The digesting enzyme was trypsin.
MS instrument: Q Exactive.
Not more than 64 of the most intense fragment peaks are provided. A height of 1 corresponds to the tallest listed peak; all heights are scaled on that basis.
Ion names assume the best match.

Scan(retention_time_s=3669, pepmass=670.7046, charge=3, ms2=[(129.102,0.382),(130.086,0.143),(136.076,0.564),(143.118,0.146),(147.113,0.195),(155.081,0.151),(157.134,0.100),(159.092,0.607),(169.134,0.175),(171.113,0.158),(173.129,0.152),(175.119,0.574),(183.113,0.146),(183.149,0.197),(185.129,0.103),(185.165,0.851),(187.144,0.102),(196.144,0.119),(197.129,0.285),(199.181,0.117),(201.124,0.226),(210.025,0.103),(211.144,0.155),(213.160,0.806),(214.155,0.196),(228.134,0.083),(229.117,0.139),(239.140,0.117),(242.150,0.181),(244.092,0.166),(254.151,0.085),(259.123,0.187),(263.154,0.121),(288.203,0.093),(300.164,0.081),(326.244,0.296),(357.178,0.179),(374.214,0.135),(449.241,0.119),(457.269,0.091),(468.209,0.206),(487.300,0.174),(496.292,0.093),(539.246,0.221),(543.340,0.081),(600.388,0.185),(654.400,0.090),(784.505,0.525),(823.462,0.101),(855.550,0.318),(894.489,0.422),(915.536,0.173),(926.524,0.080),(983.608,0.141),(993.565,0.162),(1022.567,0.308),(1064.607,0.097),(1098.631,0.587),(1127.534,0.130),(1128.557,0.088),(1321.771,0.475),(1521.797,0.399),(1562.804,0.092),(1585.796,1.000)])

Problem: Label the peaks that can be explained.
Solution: 175.119 y1 +R, 288.203 y2 +L, 496.292 y4 +HA, 823.462 y7 +QAQ, 894.489 y8 +A, 993.565 y9 +V, 1064.607 y10 +A, 1585.796 y15, 213.160 b2 +VI, 326.244 b3 +I, 1521.797 y15-CH4SO, 185.165 a2, 242.150 internal-AVA, 254.151 internal-VPG, 136.076 imm(Y)

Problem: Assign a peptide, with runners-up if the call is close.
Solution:
1. VIIVPGYGM[Oxidation]AVAQAQHALR (confidence 95%)